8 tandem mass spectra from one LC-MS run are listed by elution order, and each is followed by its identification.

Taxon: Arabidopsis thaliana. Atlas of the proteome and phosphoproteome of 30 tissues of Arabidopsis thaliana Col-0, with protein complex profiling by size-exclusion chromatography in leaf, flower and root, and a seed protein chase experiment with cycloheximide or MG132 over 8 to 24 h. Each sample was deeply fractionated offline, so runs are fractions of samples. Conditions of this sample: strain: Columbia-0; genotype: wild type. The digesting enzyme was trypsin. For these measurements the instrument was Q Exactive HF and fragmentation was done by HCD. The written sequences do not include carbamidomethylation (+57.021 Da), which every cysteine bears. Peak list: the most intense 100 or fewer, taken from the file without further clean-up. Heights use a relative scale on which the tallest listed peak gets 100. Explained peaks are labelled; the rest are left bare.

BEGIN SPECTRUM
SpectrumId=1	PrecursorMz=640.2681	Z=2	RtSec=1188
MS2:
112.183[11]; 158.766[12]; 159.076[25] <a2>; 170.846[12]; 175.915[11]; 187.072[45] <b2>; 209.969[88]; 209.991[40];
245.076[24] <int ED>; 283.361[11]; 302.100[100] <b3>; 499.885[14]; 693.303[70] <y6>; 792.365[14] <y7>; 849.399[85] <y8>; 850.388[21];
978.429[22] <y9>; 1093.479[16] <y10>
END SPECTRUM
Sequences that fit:
- GEDEGVDDSTQK 90%
Calculated monoisotopic mass: 1278.5212 Da; Cleavages seen: 5 of 11; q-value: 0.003

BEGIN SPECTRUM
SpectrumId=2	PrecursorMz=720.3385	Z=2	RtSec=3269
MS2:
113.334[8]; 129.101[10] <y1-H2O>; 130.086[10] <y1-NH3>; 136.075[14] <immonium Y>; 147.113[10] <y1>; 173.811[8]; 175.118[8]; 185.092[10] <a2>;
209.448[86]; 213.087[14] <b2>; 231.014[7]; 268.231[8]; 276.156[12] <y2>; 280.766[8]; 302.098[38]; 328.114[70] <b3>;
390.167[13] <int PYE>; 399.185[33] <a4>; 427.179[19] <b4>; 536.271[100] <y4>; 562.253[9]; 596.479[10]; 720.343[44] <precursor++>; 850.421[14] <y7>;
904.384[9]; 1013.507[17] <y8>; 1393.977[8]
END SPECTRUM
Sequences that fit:
- PDDVYSQVPYEK 99%
Calculated monoisotopic mass: 1438.6616 Da; Cleavages seen: 7 of 11; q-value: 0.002

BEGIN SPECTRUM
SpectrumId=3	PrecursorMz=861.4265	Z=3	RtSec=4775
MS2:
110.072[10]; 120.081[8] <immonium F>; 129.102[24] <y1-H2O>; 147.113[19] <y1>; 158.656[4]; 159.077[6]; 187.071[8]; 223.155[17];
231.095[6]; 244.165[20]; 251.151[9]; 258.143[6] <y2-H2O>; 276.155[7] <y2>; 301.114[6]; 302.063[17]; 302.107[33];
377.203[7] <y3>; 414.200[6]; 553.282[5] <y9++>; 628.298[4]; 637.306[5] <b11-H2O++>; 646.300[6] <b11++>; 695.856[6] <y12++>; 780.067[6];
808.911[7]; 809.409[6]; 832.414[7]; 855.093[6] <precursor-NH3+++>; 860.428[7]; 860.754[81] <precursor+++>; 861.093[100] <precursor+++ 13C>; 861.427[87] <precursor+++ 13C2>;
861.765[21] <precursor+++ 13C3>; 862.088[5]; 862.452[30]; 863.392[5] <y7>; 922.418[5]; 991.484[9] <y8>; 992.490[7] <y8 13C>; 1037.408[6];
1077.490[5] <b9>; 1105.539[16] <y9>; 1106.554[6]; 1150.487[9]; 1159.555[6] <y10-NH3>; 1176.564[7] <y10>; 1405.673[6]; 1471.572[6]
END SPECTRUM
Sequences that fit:
- EDALREEFSITLANKDEEITEK as its M+2 isotope 90%
Calculated monoisotopic mass: 2579.2603 Da; Cleavages seen: 10 of 21; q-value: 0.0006

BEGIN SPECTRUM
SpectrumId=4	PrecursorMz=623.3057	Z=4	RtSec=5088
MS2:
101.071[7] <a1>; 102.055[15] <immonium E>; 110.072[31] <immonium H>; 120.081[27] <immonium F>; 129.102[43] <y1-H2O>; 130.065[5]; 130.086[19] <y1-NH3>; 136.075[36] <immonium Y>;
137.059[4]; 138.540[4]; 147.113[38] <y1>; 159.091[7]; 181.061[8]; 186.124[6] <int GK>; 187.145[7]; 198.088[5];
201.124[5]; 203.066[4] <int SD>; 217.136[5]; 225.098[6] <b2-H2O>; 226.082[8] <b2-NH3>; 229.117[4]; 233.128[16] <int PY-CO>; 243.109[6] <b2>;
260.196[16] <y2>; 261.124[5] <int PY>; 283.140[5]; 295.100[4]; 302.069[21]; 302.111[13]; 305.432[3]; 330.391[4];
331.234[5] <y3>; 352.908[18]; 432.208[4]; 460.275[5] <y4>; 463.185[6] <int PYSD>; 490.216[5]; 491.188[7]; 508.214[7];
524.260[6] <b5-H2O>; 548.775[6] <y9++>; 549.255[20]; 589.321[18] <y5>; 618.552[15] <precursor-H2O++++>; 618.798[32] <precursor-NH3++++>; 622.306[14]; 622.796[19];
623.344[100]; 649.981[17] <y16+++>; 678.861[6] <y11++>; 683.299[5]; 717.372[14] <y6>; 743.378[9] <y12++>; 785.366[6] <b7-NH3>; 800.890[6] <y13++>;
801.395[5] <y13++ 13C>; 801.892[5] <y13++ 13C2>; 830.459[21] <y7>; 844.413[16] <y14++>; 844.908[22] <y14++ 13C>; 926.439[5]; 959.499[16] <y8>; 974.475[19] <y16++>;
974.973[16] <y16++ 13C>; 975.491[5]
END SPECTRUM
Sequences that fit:
- QNNGKPYSDELFHELQEEAIK as its M+1 isotope 95%
Calculated monoisotopic mass: 2488.1870 Da; Cleavages seen: 15 of 20; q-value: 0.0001

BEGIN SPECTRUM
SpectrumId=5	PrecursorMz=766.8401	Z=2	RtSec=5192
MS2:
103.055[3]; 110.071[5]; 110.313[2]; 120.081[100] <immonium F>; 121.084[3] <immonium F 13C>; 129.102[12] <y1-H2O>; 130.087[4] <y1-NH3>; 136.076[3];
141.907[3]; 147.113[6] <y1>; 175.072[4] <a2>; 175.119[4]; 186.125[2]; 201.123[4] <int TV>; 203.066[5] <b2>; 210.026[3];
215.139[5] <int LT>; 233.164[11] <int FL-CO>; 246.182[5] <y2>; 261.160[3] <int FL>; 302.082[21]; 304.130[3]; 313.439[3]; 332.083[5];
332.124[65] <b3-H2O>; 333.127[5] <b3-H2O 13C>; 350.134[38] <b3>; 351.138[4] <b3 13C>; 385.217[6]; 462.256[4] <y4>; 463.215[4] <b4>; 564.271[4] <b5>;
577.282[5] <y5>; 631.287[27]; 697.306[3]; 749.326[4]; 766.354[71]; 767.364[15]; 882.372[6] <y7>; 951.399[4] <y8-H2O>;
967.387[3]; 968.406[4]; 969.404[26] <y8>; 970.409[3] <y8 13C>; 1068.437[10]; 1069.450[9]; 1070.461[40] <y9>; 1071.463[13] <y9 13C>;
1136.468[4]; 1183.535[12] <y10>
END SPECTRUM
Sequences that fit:
- DSFLTSSW(diox)DDTVK 85%
Calculated monoisotopic mass: 1531.6678 Da; Cleavages seen: 9 of 12; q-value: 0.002

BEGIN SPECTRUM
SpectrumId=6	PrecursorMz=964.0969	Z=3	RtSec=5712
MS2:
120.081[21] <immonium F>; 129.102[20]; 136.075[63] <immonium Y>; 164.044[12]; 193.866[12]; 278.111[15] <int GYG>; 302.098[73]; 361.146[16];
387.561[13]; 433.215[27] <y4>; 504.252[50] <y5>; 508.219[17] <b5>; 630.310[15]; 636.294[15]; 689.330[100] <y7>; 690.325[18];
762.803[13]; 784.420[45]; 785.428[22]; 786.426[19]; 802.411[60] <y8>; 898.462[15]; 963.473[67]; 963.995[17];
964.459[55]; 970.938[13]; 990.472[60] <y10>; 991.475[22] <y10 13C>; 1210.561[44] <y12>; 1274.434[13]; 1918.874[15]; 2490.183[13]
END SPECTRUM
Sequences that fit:
- MAFGTPEESSLGDGLGEGYGMLGQAGSNR as its M+2 isotope 90%
Calculated monoisotopic mass: 2887.2753 Da; Cleavages seen: 7 of 28; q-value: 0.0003

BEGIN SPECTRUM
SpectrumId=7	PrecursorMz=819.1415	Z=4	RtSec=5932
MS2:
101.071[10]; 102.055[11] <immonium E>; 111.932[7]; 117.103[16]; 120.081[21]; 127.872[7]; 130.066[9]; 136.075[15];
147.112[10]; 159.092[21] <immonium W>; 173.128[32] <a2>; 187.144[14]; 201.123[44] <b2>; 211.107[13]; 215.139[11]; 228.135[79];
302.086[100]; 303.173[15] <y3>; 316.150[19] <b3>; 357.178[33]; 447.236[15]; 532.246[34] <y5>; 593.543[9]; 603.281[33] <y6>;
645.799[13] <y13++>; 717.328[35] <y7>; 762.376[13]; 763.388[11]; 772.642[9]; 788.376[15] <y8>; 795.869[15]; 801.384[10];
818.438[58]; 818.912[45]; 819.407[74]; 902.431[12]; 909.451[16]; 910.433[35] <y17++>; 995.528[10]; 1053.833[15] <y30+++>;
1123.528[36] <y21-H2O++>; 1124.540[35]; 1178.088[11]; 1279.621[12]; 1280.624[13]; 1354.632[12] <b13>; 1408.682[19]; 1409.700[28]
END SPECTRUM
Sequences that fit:
- LSDLTALHASSEEVTEWIGKDAMANANDAGR as its M+1 isotope 90%
Calculated monoisotopic mass: 3271.5415 Da; Cleavages seen: 11 of 30; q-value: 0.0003

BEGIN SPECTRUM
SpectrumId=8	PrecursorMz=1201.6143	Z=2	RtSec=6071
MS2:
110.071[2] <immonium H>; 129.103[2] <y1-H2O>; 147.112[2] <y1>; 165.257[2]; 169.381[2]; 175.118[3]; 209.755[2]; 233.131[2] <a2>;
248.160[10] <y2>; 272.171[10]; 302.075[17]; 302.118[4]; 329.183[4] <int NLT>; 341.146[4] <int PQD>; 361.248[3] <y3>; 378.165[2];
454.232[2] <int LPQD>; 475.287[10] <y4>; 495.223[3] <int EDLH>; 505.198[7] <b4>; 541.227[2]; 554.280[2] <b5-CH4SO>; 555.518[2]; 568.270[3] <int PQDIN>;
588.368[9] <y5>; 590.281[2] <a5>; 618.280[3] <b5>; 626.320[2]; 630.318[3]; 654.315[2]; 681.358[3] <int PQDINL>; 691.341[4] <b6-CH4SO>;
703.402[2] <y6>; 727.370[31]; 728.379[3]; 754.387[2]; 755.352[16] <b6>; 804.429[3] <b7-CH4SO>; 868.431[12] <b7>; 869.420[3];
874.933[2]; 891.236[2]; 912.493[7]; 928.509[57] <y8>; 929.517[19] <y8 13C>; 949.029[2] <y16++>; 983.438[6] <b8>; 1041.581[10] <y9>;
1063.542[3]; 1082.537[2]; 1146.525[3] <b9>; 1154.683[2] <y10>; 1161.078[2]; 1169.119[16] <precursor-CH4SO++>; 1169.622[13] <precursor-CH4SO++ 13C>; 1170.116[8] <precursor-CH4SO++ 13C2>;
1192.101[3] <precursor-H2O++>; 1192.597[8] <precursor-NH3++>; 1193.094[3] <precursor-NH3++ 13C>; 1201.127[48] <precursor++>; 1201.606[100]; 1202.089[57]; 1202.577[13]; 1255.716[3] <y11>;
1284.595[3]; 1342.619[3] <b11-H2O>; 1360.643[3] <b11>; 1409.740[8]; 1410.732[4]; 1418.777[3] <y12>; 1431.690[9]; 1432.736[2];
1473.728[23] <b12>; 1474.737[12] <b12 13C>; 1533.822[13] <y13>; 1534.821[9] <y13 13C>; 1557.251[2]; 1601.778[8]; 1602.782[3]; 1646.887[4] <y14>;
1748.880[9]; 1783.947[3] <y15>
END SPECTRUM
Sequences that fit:
- M(ox)LEDLHIDYTLLPQDINLTK as its M+1 isotope 99%
Calculated monoisotopic mass: 2400.2247 Da; Cleavages seen: 15 of 19; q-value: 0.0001